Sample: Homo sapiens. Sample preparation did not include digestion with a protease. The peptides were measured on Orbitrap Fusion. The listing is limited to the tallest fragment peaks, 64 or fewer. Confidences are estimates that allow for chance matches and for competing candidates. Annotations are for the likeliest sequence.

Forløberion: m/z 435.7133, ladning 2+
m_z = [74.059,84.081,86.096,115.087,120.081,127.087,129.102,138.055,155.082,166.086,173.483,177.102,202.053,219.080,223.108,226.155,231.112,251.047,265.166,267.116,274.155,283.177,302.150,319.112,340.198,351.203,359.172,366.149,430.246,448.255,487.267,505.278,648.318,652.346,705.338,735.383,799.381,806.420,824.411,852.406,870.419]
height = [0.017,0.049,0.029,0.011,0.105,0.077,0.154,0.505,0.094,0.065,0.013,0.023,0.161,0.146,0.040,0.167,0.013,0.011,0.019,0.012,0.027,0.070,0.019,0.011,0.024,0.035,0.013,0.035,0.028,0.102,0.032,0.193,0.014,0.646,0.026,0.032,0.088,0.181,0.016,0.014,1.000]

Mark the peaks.
| m/z | ion |
|---|---|
| 870.42 | precursor |
| 652.35 | y6 |
| 505.28 | y5 |
| 219.08 | b2 |
| 120.08 | imm(F) |
| 448.26 | y4 |
| 155.08 | b2-CH4SO |
| 799.38 | y7 |
| 283.18 | int GPK |
| 166.09 | y1 |
| 84.08 | imm(K-NH3) |
| 223.11 | y2 |
| 351.20 | y3 |
| 366.15 | b3 |
| 735.38 | y7-CH4SO |
| 430.25 | y4-H2O |
| 705.34 | b7 |
| 340.20 | int GPKG |
| 302.15 | b3-CH4SO |
| 648.32 | b6 |
| 359.17 | b4-CH4SO |

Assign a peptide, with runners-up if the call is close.
AM(+15.99)FGPKGF
Match probability: 99%
Alternative assignments: -

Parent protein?
Cysteine-rich protein 1 (CRIP1, P50238), residues 59 to 66.

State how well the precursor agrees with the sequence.
We calculate m/z 435.7126, so the error is +1.7 ppm.